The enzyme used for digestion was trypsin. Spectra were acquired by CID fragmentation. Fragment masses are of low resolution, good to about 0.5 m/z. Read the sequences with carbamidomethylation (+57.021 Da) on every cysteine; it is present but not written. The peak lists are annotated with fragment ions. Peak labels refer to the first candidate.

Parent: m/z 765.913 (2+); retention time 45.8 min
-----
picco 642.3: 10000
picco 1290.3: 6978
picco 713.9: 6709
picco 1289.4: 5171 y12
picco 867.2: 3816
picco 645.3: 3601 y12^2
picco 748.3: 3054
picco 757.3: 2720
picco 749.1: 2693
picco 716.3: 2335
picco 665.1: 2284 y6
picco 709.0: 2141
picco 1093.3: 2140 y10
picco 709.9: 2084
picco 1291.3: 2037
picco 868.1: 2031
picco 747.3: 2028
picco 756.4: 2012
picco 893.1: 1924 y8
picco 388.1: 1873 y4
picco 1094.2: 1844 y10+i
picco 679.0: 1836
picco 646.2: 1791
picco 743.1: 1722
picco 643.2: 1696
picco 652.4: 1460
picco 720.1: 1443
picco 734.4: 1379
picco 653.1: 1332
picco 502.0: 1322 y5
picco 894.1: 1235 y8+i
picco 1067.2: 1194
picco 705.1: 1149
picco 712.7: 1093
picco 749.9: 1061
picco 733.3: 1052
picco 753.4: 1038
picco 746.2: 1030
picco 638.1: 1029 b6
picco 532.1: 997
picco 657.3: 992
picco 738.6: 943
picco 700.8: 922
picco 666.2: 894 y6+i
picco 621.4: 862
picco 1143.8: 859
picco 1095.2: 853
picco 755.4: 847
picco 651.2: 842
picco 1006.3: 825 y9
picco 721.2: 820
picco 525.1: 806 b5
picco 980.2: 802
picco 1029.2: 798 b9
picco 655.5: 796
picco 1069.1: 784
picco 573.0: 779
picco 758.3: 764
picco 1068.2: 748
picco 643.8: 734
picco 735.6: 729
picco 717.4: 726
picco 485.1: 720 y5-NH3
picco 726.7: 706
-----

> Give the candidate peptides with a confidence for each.
1) [Acetyl]-AKPVSIEVYNPSGK (0.99)

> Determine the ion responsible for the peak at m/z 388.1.
At m/z 388.1: y4, corresponding to the last 4 residues (PSGK), charge 1+.